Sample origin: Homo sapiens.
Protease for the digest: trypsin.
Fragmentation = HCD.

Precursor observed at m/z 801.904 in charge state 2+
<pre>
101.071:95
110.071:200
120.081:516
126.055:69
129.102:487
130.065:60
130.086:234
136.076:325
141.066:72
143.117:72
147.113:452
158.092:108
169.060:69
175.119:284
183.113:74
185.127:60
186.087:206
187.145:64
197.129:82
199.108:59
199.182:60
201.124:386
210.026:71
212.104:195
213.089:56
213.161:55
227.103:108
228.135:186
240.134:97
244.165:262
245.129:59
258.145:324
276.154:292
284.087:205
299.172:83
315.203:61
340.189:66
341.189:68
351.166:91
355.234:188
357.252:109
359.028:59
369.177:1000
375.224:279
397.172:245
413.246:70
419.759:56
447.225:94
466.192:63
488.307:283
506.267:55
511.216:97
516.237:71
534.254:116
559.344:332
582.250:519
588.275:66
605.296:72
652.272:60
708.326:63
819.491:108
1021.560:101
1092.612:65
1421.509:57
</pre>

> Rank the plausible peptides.
[Gln->pyro-Glu]-QGDINASDFLALVEK (99%)

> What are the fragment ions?
101.071 = imm(Q), 120.081 = imm(F), 129.102 = y1-H2O, 130.086 = y1-NH3, 141.066 = a2, 147.113 = y1, 169.060 = b2, 258.145 = y2-H2O, 276.154 = y2, 284.087 = b3, 299.172 = int INA, 369.177 = a4, 375.224 = y3, 397.172 = b4, 447.225 = int DFLA, 488.307 = y4, 511.216 = b5, 559.344 = y5, 582.250 = b6, 819.491 = y7, 1021.560 = y9, 1092.612 = y10

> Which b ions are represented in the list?
b2, b3, b4, b5 and b6.